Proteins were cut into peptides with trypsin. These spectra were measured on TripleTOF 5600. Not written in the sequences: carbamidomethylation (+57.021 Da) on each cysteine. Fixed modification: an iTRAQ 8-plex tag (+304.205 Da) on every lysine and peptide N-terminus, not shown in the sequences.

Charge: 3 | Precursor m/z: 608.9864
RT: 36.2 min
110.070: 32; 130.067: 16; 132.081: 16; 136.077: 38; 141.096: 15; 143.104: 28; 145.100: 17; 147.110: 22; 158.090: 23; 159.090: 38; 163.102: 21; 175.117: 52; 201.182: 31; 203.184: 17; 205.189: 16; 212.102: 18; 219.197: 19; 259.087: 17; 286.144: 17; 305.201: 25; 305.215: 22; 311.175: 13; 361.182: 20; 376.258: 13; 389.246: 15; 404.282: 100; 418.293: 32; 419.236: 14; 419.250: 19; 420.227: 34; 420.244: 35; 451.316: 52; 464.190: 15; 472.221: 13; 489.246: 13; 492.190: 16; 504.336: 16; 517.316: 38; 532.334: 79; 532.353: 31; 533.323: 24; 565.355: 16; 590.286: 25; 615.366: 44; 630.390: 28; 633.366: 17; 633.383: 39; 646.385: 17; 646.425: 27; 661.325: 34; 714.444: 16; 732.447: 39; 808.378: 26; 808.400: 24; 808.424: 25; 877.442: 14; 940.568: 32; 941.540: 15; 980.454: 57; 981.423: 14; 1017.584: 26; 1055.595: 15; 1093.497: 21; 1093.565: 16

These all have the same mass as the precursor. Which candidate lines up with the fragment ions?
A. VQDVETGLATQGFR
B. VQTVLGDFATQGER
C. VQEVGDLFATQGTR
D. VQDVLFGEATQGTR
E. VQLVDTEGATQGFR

VQTVLGDFATQGER, labeled B. Count of matched b and y ions: 3 for A, 12 for B, 3 for C, 3 for D and 3 for E.

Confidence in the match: firm
Marked peaks: 158.090 y1-NH3 | 175.117 y1 | 361.182 y3 | 404.282 b1 | 472.221 y4-NH3 | 489.246 y4 | 504.336 a2 | 532.334 b2 | 590.286 y5 | 615.366 b3-H2O | 633.383 b3 | 661.325 y6 | 714.444 b4-H2O | 732.447 b4 | 808.400 y7 | 980.454 y9 | 1017.584 b7